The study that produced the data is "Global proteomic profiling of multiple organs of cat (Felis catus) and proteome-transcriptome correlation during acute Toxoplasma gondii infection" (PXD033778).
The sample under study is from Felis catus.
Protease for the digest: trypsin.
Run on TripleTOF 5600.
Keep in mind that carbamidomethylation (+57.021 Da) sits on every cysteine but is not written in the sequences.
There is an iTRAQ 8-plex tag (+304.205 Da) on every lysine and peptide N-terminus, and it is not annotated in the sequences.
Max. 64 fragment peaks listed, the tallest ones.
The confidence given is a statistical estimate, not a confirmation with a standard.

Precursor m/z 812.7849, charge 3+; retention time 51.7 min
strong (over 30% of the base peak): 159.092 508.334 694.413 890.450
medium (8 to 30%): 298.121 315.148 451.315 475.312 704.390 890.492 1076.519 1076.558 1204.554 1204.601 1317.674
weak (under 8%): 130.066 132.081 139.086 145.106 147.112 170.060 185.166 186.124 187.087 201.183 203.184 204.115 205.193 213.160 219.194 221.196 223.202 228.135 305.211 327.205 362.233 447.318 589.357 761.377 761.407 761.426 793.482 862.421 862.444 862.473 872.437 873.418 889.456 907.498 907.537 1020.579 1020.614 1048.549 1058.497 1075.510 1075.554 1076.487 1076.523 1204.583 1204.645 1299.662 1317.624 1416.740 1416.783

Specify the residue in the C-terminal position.
That is lysine (K).

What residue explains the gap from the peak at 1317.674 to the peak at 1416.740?
Between the peaks lies a gap of 99.066, matching valine (V), for which the residue mass is 99.068.

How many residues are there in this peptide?
Residues: 16.

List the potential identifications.
GLNDGEWQLVLNVWGK, 0.99

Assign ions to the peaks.
159.09	immonium W
213.16	internal LV
228.14	internal LN
305.21	tag ion
362.23	b1
447.32	a2
451.32	y1
475.31	b2
508.33	y2
589.36	b3
694.41	y3
704.39	b4
761.41	b5
793.48	y4
872.44	b6-H2O
873.42	b6-NH3
890.45	b6
890.49	y5-NH3
907.54	y5
1020.61	y6
1076.52	b7
1204.58	b8
1299.66	b9-H2O
1317.67	b9
1416.74	b10